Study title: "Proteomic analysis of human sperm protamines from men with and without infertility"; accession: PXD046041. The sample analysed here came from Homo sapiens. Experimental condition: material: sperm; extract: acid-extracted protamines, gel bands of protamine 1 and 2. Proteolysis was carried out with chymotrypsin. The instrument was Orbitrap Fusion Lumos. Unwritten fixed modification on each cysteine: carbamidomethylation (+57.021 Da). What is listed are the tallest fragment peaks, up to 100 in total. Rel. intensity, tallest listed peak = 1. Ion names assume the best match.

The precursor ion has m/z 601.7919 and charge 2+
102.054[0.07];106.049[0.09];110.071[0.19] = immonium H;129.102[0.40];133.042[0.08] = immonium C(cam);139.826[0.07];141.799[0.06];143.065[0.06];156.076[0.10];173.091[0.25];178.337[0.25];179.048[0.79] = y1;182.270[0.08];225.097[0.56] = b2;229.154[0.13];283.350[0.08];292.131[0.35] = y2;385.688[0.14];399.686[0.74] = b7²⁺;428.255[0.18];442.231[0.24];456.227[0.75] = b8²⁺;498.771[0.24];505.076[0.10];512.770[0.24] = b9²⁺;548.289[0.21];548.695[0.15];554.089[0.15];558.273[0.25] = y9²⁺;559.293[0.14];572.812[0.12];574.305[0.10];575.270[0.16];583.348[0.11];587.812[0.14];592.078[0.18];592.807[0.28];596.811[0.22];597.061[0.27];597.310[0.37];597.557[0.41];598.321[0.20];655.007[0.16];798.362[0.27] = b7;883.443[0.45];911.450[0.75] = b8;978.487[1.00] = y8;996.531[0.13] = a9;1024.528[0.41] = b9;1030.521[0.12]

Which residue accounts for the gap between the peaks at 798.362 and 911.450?
For a gap of 113.088, the match is leucine or isoleucine (L/I), with residue mass 113.084.

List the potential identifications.
SHGTRMQIIC 0.99

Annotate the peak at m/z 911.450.
m/z 911.450 is due to b8, that is, the first 8 residues (SHGTRMQI), charge 1+.

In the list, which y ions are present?
y1, y2, y8 and y9.

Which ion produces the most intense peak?
m/z 978.487 is identified as y8, representing the last 8 residues (GTRMQIIC), charge 1+.